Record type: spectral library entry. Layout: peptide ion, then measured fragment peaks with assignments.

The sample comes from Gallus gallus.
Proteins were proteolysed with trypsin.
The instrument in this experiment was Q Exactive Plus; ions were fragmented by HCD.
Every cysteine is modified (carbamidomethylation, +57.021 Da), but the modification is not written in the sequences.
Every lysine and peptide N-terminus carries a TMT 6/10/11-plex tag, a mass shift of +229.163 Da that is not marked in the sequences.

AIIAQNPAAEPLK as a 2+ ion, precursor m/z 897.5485
<peaks>
101.07 ... 1 (immonium Q)
106.07 ... 2
110.07 ... 1
141.10 ... 2 (PA-CO internal)
169.10 ... 2 (PA internal)
173.15 ... 2
175.16 ... 2
176.16 ... 2
183.15 ... 1
186.15 ... 2
188.16 ... 3
200.10 ... 1 (AQ internal)
212.10 ... 1 (NP internal)
227.18 ... 1 (II internal)
230.17 ... 45 (whole tag)
230.19 ... 2
240.13 ... 3 (PAA internal)
243.11 ... 2 (QN internal)
248.18 ... 2
249.09 ... 1
273.21 ... 13 (a1)
283.14 ... 1 (NPA internal)
301.21 ... 48 (b1)
314.15 ... 2 (AQN internal)
337.15 ... 1
341.18 ... 1
354.18 ... 2 (NPAA internal)
363.74 ... 1
369.18 ... 5 (PAAE internal)
376.28 ... 43 (y1)
386.30 ... 16 (a2)
394.17 ... 1
413.30 ... 2
414.29 ... 66 (b2)
420.76 ... 2
429.29 ... 1
430.29 ... 2
431.30 ... 2
465.21 ... 2
469.29 ... 1
469.79 ... 1
483.22 ... 2
489.36 ... 3 (y2)
499.39 ... 6
526.38 ... 1
527.29 ... 1
527.37 ... 51 (b3)
527.46 ... 1
540.32 ... 1
568.41 ... 1
570.42 ... 2 (a4)
585.41 ... 2
586.41 ... 100 (y3)
598.41 ... 35 (b4)
615.44 ... 7
682.32 ... 1
697.45 ... 6 (y4-H2O)
698.47 ... 9 (a5)
715.45 ... 15 (y4)
725.49 ... 1
726.47 ... 32 (b5)
768.48 ... 1 (y5-H2O)
786.49 ... 13 (y5)
795.50 ... 2
798.46 ... 1
799.46 ... 2
812.52 ... 8 (a6)
823.49 ... 3 (b6-NH3)
840.51 ... 41 (b6)
857.53 ... 6 (y6)
888.54 ... 1 (p-H2O 2+)
889.04 ... 10 (p-NH3 2+)
889.54 ... 14 (p-NH3 2+ iso1)
936.58 ... 2
937.57 ... 3 (b7)
954.58 ... 41 (y7)
991.58 ... 2 (b8-NH3)
1008.60 ... 7 (b8)
1051.62 ... 3
1062.61 ... 1 (b9-NH3)
1068.62 ... 11 (y8)
1079.63 ... 8 (b9)
1178.67 ... 1 (y9-H2O)
1179.67 ... 3
1180.67 ... 3
1181.70 ... 1
1191.66 ... 3 (b10-NH3)
1196.69 ... 5 (y9)
1208.68 ... 14 (b10)
1250.72 ... 1
1267.72 ... 9 (y10)
1380.82 ... 5
1381.80 ... 5
1493.88 ... 1 (y12)
1494.90 ... 2 (y12 iso1)
1564.93 ... 1
1621.94 ... 1
1636.98 ... 4
1637.97 ... 5
1638.97 ... 8
</peaks>
Confidence in the match: 99%